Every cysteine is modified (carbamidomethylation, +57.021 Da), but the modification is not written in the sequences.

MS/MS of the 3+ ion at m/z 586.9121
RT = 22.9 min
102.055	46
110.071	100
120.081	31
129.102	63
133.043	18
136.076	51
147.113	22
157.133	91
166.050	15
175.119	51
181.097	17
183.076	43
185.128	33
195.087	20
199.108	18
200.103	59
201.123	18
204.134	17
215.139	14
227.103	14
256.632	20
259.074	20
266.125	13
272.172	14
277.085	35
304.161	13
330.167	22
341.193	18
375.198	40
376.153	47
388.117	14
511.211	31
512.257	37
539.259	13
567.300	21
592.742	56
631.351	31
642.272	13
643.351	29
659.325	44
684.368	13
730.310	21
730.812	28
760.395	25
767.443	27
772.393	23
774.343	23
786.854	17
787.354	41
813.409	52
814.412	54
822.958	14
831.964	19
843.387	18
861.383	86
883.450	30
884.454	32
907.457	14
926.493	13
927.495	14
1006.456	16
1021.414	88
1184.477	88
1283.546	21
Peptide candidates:
#1 AQM[+15.9949]EVYCSDFHAER (prob. 99%)
Formula: C73H107N21O26S2
Mass error: +0.4 ppm
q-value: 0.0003
Protein match: Optineurin (OPTN, Q96CV9)
Protein's organism: Homo sapiens
Neutral mass: 1757.714 Da
Marked peaks:
ion	m/z
y1	175.119
y2	304.161
y3	375.198
y4	512.257
y4^2	256.632
y5	659.325
y5^2	330.167
y7	861.383
y8	1021.414
y8^2	511.211
y9	1184.477
y9^2	592.742
y10	1283.546
y10^2	642.272
b2	200.103
b2-NH3	183.076
M[+15.9949]E-H2O internal	259.074
M[+15.9949]E internal	277.085
M[+15.9949]EV internal	376.153
E immonium	102.055
H immonium	110.071
F immonium	120.081
C(cam) immonium	133.043
Y immonium	136.076

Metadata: Sampled organism(s): Homo sapiens. Conditions of this sample: material: right atrium biopsy; clinical group: mitral valve regurgitation; fraction: 10. Digestion: trypsin. Tandem mass spectra were obtained on Q Exactive by means of HCD fragmentation.